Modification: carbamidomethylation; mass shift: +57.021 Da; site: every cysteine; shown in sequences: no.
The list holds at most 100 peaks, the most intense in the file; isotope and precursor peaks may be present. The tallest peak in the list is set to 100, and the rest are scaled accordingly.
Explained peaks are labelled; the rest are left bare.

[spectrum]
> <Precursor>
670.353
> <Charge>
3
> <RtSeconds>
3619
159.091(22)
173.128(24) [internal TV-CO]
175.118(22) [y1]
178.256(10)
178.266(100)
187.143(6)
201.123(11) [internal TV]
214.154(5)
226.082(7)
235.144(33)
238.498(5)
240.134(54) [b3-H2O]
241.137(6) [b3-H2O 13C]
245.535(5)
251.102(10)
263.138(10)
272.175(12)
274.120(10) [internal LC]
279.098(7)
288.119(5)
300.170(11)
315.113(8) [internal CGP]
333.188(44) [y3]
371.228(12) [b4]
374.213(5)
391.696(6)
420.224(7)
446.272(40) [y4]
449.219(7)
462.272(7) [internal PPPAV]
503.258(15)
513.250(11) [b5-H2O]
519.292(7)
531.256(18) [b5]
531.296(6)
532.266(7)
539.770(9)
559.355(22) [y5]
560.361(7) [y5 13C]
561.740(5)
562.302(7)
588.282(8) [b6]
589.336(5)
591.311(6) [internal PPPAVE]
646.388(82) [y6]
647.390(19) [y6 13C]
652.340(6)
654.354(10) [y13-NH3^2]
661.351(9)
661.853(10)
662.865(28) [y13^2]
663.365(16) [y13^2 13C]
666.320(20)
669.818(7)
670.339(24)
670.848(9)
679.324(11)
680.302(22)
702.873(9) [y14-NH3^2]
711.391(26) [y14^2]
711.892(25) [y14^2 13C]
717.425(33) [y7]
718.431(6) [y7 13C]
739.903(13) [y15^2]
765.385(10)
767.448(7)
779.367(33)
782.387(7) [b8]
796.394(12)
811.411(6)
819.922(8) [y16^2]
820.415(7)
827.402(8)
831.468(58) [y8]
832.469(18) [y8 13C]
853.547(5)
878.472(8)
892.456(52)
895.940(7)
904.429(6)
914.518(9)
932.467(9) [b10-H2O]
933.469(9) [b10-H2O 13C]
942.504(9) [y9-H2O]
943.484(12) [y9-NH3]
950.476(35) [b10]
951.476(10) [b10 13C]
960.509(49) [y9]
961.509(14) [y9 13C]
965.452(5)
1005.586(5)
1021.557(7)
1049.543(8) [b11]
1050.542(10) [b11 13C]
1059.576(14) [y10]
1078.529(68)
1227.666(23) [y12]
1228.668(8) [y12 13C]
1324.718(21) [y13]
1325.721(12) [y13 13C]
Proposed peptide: GTVLCGPPPAVENASLIGTR
Assignment confidence: 99%
Could also be: none close
Modifications: only the fixed ones | Bond coverage: 14 of 19 | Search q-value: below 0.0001 | Source protein: Neurocan core protein (NCAN, A0A0A0MXI6) | Residues whose order the peaks leave open: G1-L4, P9-A10, G18-T19

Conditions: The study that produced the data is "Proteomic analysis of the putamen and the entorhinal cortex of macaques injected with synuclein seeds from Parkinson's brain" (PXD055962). Conditions of this sample: organism: Papio (baboon). Proteins were cut into peptides with trypsin. The instrument in this experiment was Orbitrap Fusion Lumos; ions were fragmented by HCD.